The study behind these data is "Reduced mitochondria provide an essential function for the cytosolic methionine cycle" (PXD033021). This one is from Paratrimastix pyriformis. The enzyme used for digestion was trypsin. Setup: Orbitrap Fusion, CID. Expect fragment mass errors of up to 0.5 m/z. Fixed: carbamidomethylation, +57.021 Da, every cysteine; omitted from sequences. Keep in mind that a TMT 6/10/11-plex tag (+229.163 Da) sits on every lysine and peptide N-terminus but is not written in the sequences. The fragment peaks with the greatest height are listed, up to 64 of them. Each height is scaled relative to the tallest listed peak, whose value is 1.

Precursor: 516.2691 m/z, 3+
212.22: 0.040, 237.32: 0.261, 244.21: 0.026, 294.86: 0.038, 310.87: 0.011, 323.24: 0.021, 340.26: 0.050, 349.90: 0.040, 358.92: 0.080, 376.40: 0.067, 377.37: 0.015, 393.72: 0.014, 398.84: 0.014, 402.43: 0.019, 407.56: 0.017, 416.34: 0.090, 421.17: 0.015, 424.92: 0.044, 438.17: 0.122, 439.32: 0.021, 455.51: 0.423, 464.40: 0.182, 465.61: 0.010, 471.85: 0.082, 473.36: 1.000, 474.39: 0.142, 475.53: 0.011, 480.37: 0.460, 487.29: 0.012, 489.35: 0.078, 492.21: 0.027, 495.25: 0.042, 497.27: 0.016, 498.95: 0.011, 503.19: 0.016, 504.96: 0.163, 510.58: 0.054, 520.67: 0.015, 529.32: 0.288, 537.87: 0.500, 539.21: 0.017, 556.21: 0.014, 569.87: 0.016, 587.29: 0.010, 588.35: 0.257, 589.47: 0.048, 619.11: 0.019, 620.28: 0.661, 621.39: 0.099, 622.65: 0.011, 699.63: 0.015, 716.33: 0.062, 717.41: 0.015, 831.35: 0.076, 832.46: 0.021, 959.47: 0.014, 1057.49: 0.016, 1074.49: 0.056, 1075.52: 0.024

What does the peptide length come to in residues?
9 residues long.

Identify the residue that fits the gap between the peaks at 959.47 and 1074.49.
Peak-to-peak difference 115.02; matches aspartate (D), residue mass 115.03.

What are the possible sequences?
M(+15.99)DQPNQDPK [99%]

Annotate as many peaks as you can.
| m/z | ion |
|---|---|
| 237.32 | y2²⁺ |
| 294.86 | y3²⁺ |
| 358.92 | y4²⁺ |
| 376.40 | y1 |
| 377.37 | y1+i |
| 416.34 | b5²⁺ |
| 464.40 | y6²⁺ |
| 473.36 | y2 |
| 474.39 | y2+i |
| 480.37 | b6²⁺ |
| 492.21 | b2 |
| 510.58 | prec-H2O³⁺ |
| 537.87 | b7²⁺ |
| 588.35 | y3 |
| 589.47 | y3+i |
| 620.28 | b3 |
| 621.39 | b3+i |
| 716.33 | y4 |
| 831.35 | b5 |
| 832.46 | b5+i |
| 959.47 | b6 |
| 1074.49 | b7 |
| 1075.52 | b7+i |

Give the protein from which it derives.
Elongation factor 1-alpha (PAPYR_8223, A0ABQ8UB07), residues 155 to 163 (other genes whose proteins hold it: 1).